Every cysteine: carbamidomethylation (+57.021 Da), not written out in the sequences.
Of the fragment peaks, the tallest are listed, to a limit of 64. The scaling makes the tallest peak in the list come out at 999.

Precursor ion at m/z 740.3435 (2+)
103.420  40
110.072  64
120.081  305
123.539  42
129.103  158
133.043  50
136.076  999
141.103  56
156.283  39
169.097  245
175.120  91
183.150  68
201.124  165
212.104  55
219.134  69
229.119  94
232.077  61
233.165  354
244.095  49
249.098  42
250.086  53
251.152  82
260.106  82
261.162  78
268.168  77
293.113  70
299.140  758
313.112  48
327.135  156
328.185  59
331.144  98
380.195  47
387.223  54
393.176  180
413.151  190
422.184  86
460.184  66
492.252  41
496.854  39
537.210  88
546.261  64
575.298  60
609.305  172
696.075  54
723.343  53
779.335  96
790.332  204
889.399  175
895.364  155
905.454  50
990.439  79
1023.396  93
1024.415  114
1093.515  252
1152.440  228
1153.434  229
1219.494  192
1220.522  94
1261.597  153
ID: LFNDTVDEDQQR
Estimated confidence: confident
Modified residues: none | Formula: C61H94N18O25 | Calculated mass: 1478.6638 Da | Backbone bonds with an ion: 6 of 11 | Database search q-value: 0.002 | Order not shown by the fragments: L1-F2, N3-D4, D7-E8, D9-Q11
What each peak is:
120.081 → imm(F)
175.120 → y1
233.165 → a2
261.162 → b2
546.261 → y4
790.332 → y6
889.399 → y7
990.439 → y8
1219.494 → y10

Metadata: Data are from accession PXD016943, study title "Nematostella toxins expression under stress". The material is from Nematostella vectensis. Recorded for this sample: material: whole polyps (3 females pooled); strain: North Carolina population; treatment: control (20 °C, normal conditions). Digest: trypsin. Fragmentation by HCD; spectra measured on Q Exactive.